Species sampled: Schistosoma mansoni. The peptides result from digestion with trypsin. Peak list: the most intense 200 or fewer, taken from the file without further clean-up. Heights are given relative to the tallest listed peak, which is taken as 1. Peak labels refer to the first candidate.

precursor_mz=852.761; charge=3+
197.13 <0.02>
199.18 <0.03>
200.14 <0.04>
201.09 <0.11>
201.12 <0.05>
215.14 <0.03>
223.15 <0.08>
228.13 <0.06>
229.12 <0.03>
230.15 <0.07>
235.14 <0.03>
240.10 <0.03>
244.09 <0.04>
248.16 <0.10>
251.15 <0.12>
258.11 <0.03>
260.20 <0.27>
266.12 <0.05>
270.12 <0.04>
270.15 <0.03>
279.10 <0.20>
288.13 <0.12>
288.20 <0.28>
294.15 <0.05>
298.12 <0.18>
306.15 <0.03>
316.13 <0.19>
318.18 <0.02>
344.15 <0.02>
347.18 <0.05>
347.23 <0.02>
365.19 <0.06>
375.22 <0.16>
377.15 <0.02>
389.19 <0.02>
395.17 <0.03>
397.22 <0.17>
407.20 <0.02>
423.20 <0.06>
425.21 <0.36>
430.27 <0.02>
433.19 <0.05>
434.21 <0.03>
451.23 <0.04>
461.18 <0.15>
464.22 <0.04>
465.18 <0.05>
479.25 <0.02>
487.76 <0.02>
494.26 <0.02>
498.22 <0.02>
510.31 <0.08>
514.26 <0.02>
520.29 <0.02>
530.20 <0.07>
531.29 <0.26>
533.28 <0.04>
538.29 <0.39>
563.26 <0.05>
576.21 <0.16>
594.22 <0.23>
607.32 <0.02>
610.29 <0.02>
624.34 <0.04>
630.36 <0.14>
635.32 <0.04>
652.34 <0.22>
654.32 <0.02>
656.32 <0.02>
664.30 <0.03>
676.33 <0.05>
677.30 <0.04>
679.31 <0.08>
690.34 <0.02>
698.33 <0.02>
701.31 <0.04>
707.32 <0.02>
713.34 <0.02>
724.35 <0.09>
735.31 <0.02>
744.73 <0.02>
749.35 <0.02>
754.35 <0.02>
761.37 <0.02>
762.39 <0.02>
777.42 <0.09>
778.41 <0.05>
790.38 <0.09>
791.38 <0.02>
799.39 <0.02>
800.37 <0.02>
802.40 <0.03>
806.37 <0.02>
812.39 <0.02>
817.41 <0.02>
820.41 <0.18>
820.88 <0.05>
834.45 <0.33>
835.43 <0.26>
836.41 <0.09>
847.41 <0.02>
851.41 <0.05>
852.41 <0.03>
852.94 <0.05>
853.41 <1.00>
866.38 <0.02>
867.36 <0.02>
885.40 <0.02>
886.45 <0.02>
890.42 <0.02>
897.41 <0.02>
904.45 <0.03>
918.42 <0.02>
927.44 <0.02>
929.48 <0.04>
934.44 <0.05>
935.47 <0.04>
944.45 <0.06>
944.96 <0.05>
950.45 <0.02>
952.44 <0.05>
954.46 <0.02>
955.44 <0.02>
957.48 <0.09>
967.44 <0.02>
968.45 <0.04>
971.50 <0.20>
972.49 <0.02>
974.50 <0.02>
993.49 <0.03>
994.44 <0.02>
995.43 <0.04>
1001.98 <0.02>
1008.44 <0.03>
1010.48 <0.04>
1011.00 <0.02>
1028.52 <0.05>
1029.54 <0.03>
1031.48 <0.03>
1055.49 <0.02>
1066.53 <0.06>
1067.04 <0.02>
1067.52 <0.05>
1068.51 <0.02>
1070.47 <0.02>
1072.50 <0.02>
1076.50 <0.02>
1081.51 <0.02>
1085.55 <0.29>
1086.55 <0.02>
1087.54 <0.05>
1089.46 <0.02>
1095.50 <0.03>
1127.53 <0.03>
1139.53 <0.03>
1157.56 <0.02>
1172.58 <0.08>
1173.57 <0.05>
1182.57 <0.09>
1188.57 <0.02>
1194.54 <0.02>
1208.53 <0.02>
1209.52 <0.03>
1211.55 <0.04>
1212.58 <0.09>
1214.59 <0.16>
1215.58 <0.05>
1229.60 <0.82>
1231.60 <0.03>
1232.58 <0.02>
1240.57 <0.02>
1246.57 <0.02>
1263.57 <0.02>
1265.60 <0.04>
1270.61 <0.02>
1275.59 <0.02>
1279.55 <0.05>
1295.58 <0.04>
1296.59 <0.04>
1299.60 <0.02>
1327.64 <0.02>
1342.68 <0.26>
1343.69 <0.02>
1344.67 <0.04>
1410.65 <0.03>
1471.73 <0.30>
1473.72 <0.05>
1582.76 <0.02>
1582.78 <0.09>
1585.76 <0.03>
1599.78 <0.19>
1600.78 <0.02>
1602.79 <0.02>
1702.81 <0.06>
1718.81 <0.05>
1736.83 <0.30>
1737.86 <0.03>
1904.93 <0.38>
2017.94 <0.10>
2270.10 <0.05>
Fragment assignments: 200.14 [int LN-CO]; 201.12 [int SI]; 223.15 [int IH-CO]; 228.13 [int LN]; 240.10 [int QE-H2O]; 244.09 [int GGE]; 251.15 [int IH]; 258.11 [int QE]; 270.15 [b3-H2O+]; 288.20 [y2+]; 306.15 [int PAH]; 365.19 [int HLN]; 377.15 [int HQE-H2O]; 395.17 [int HQE]; 397.22 [a4+]; 407.20 [b4-H2O+]; 425.21 [b4+]; 434.21 [int PAHQ]; 479.25 [b9++]; 514.26 [y5-NH3+]; 520.29 [b5-H2O+]; 531.29 [y5+]; 538.29 [b5+]; 563.26 [int PAHQE]; 624.34 [a6+]; 630.36 [y6+]; 635.32 [b6-NH3+]; 652.34 [b6+]; 676.33 [int PAHQEI]; 777.42 [y7+]; 817.41 [y8-NH3+]; 834.45 [y8+]; 890.42 [b18++]; 904.45 [y18++]; 944.45 [y19-NH3++]; 954.46 [y9-NH3+]; 955.44 [b19-NH3++]; 957.48 [b9+]; 971.50 [y9+]; 972.49 [y9+ iso1]; 1028.52 [y10+]; 1066.53 [y21++]; 1085.55 [b10+]; 1086.55 [b10+ iso1]; 1172.58 [y12+]; 1182.57 [b24-H2O++]; 1212.58 [y13-NH3+]; 1214.59 [b11+]; 1229.60 [y13+]; 1342.68 [y14+]; 1343.69 [y14+ iso1]; 1471.73 [b14+]; 1582.78 [y16-NH3+]; 1585.76 [b16+]; 1599.78 [y16+]; 1600.78 [y16+ iso1]; 1718.81 [y17-H2O+]; 1736.83 [y17+]; 1904.93 [y19+]
Proposed peptides: {"SSIHLNPAHQEIGSGGHGFVGGEIR": "99%"}
Modified residues: none
Molecular formula: C110H170N36O35
Bond coverage: 18 of 24
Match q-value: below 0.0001
Neutral mass: 2555.261 Da